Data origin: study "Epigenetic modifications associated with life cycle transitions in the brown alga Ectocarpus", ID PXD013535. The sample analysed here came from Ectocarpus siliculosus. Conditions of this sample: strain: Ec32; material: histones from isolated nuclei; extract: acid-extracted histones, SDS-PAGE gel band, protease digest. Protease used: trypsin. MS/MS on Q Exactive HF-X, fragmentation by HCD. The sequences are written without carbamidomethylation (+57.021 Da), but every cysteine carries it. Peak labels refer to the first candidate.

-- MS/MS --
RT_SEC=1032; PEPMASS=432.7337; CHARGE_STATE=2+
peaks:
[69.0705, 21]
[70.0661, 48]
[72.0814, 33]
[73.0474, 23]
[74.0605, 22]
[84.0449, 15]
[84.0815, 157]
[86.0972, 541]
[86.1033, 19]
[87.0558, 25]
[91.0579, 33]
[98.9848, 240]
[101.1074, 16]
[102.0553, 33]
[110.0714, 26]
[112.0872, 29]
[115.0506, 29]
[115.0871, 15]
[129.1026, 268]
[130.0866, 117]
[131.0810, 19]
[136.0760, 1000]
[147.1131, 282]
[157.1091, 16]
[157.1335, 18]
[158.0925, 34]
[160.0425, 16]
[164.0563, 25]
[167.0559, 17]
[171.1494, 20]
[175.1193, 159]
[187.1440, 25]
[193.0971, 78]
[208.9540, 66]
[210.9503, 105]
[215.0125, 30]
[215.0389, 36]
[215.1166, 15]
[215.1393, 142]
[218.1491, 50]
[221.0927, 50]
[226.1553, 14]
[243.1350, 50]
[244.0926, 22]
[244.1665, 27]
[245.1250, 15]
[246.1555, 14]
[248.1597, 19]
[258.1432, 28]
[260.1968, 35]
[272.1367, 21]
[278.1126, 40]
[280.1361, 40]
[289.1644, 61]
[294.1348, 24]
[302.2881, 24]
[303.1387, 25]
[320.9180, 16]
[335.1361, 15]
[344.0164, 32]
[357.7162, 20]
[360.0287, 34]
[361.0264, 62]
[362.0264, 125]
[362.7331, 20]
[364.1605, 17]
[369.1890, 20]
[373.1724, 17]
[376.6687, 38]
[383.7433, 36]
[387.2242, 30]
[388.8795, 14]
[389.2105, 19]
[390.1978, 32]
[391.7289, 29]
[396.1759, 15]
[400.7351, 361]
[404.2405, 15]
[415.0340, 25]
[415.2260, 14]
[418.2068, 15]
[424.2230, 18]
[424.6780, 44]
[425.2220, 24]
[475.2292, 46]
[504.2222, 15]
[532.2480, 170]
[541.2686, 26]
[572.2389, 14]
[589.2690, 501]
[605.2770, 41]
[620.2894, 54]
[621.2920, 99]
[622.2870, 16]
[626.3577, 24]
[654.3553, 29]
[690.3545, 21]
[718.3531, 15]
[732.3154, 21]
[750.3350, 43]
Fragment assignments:
mz,ion
147.1131,y1
260.1968,y2
504.2222,b4
605.2770,b5
303.1387,b5^2
718.3531,b6
129.1026,y1-18
130.0866,y1-17
620.2894,y5-17
690.3545,y6-18
541.2686,b5-64
294.1348,b5-18^2
654.3553,b6-64
400.7351,parent-64^2
424.2230,parent-17^2
74.0605,T immonium
84.0449,E-18 immonium
84.0815,K-17 immonium
86.0972,L/I immonium
101.1074,K immonium
102.0553,E immonium
112.0872,R-17 immonium
Match: RAM(+15.99)ETLK
Conf.: 0.85
Other candidates: none in contention
Formula: C35H65N11O12S | Calculated monoisotopic mass: 863.4535 Da | Error: -0.7 ppm | Bonds covered: 3 of 6 | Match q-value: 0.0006 | From protein: Charged multivesicular body protein 5 (Esi_0090_0068, D8LTZ1) | Neutral mass: 863.453 Da